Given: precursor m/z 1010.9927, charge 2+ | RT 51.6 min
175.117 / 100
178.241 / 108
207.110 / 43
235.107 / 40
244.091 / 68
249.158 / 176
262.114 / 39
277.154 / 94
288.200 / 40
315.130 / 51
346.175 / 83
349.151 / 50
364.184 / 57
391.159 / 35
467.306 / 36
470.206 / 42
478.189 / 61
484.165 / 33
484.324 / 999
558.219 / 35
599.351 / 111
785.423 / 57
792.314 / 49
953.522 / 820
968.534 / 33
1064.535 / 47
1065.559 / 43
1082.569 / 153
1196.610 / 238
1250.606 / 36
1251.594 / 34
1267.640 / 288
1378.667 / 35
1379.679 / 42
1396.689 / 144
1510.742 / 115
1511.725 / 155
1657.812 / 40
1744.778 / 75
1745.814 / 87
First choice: IYSFNEANEPAWDPVLR [firm]
Elemental formula: C93H133N23O28
Calculated monoisotopic mass: 2019.9690 Da
Precursor mass error: +0.9 ppm
Matched intensity: 85%
Cleavages seen: 13 of 16
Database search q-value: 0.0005
From protein: Uncharacterized protein (I4F81_003392, A0ACC3BS32)
Residues: 261-277
Neutral mass: 2019.971 Da
Peak annotations:
175.117 / 100 y1
178.241 / 108 unassigned
207.110 / 43 unassigned
235.107 / 40 int. SF
244.091 / 68 int. NE
249.158 / 176 a2
262.114 / 39 unassigned
277.154 / 94 b2
288.200 / 40 y2
315.130 / 51 int. NEA
346.175 / 83 b3-H2O
349.151 / 50 int. SFN
364.184 / 57 b3
391.159 / 35 int. FNE
467.306 / 36 y4-NH3
470.206 / 42 int. PAWD
478.189 / 61 int. SFNE
484.165 / 33 unassigned
484.324 / 999 y4
558.219 / 35 unassigned
599.351 / 111 y5
785.423 / 57 y6
792.314 / 49 unassigned
953.522 / 820 y8
968.534 / 33 unassigned
1064.535 / 47 y9-H2O
1065.559 / 43 unassigned
1082.569 / 153 y9
1196.610 / 238 y10
1250.606 / 36 y11-NH3
1251.594 / 34 unassigned
1267.640 / 288 y11
1378.667 / 35 y12-H2O
1379.679 / 42 y12-NH3
1396.689 / 144 y12
1510.742 / 115 y13
1511.725 / 155 unassigned
1657.812 / 40 y14
1744.778 / 75 unassigned
1745.814 / 87 unassigned

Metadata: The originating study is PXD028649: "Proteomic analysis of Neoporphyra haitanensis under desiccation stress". The analysed material came from Pyropia haitanensis. The study asks how the intertidal red alga Neoporphyra haitanensis responds at the protein level to desiccation and rehydration cycling. Thalli were air-dried to set relative water contents and then rehydrated. These runs compare fully hydrated thalli with thalli dried to 5% relative water content, using label-free proteomics. Sample details: material: thalli; treatment: desiccation to 5% relative water content. The protease here was trypsin. Instrument = Orbitrap Fusion Lumos; fragmentation = HCD.